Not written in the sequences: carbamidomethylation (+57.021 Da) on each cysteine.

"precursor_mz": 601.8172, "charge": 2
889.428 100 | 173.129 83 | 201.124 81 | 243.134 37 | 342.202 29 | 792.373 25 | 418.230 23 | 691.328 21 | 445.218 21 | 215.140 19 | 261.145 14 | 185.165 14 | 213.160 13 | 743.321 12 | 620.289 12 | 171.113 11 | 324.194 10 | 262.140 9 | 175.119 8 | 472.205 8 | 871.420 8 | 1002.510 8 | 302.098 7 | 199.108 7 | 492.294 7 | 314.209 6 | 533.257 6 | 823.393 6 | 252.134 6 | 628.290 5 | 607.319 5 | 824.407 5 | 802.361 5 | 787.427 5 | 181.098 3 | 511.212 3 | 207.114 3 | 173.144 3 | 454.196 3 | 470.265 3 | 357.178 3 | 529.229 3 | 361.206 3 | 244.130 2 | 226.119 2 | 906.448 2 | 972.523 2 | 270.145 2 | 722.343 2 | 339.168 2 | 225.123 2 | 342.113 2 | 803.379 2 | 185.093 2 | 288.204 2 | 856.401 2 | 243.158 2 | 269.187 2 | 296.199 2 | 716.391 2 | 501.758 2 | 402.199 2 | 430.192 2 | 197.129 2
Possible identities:
#1 SIIPTASDGVDK [almost certain]
Modified residues: none
Formula: C51H87N13O20
Error: +0.7 ppm
Bond coverage: 9 of 11
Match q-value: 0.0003
Source protein: Uncharacterized protein (THAPSDRAFT_21887, B8BYK1)
Location: 187-198
Observed mass: 1201.620 Da
Matched peaks: 171.113 internal-PT-CO, 173.129 a2, 181.098 internal-PT-H2O, 199.108 internal-PT, 201.124 b2, 244.130 y2-H2O, 252.134 internal-PTA-H2O, 262.140 y2, 270.145 internal-PTA, 296.199 b3-H2O, 314.209 b3, 357.178 internal-PTAS, 361.206 y3, 418.230 y4, 445.218 y9^2, 472.205 internal-PTASD, 501.758 y10^2, 529.229 internal-PTASDG, 533.257 y5, 620.289 y6, 691.328 y7, 792.373 y8, 871.420 y9-H2O, 889.428 y9, 1002.510 y10

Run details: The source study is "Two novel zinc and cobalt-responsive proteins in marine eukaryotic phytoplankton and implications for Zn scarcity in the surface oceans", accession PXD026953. The sample: organism: Thalassiosira pseudonana; strain: CCMP1335; material: whole cells; treatment: cobalt added (no zinc); time: log phase; medium: EDTA-buffered trace metal seawater medium. The protease used was trypsin. Recorded on Q Exactive.